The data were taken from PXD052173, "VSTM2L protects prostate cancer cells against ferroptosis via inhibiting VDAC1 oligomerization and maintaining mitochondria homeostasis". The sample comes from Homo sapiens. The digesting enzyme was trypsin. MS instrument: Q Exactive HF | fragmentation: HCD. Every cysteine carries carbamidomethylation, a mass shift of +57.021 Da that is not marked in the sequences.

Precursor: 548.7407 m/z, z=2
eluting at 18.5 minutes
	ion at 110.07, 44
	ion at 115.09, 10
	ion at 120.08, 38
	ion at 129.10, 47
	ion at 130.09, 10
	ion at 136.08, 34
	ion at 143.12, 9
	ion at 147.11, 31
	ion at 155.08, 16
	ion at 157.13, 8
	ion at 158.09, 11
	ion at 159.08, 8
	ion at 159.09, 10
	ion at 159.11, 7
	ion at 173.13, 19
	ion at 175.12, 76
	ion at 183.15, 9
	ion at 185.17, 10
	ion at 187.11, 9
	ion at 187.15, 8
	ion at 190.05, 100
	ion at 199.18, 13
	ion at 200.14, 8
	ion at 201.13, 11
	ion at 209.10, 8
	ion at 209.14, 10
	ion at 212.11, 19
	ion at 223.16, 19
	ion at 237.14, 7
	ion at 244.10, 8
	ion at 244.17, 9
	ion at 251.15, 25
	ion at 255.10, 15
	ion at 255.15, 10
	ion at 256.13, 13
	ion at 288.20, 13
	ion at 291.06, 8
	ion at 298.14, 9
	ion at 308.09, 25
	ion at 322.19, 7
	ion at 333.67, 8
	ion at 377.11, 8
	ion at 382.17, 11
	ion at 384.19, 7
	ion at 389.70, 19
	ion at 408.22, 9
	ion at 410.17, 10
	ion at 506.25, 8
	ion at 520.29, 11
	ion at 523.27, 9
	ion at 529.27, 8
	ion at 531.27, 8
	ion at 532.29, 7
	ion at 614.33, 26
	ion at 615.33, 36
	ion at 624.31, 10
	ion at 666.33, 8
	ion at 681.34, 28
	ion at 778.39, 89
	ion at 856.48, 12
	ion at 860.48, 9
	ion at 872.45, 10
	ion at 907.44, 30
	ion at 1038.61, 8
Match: (+42.01)-M(+15.99)EPGTNSFR
Est. probability: 99%
PTMs: acetylation on the N-terminus and oxidation on M1
Elemental formula: C45H69N13O17S
Calculated mass: 1095.4655 Da
Mass error: +1.2 ppm
Matched intensity: 39%
Backbone bonds with an ion: 7 of 8
Protein: Zinc finger and BTB domain-containing protein 43 (ZBTB43, O43298)
Location: 1-9
Observed mass: 1095.467 Da
Annotated peaks: y1+ 175.12, y2+ 322.19, y4+ 523.27, y5+ 624.31, y6+ 681.34, y7+ 778.39, y7++ 389.70, y8+ 907.44, b1+ 190.05, y1-NH3+ 158.09, b2-CH4SO+ 255.10, int PGT 256.13, imm(F) 120.08